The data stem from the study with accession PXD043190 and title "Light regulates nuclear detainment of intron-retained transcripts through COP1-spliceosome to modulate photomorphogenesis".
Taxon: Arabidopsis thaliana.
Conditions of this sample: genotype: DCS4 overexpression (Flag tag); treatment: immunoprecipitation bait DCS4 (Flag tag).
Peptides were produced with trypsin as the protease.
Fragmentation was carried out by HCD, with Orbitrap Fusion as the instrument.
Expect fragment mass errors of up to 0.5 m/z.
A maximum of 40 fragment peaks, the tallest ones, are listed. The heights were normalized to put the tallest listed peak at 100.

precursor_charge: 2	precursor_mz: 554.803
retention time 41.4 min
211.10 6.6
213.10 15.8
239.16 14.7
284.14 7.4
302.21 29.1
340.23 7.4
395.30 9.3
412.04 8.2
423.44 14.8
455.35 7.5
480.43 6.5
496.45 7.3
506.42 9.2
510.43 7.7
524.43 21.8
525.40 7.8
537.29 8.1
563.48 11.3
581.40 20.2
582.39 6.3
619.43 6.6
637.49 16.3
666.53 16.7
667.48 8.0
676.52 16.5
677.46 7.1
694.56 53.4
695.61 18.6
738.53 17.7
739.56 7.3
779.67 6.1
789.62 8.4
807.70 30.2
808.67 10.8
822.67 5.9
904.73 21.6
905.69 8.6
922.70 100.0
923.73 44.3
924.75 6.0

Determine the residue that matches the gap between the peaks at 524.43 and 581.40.
Observed 56.97, residue mass 57.02, matched to glycine (G).

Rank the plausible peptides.
ALTHTGLIDPA
Estimated confidence: 0.99

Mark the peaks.
y3 = 302.21; a4 = 395.30; b4 = 423.44; a5 = 496.45; b5-H2O = 506.42; b5 = 524.43; b5 iso1 = 525.40; b6-H2O = 563.48; b6 = 581.40; b6 iso1 = 582.39; a7 = 666.53; b7-H2O = 676.52; b7-H2O iso1 = 677.46; b7 = 694.56; b7 iso1 = 695.61; a8 = 779.67; b8-H2O = 789.62; b8 = 807.70; b8 iso1 = 808.67; b9-H2O = 904.73; b9-H2O iso1 = 905.69; b9 = 922.70; b9 iso1 = 923.73

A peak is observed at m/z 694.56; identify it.
What appears at m/z 694.56 is b7, namely the first 7 residues (ALTHTGL), charge 1+.

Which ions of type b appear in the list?
b4, b5, b6, b7, b8 and b9.

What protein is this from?
(thale cress) hypothetical protein (AXX17_At3g07450, A0A384LA38), residues 71 to 81.

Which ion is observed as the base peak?
m/z 922.70 is assigned as b9, that is, the first 9 residues (ALTHTGLID), charge 1+.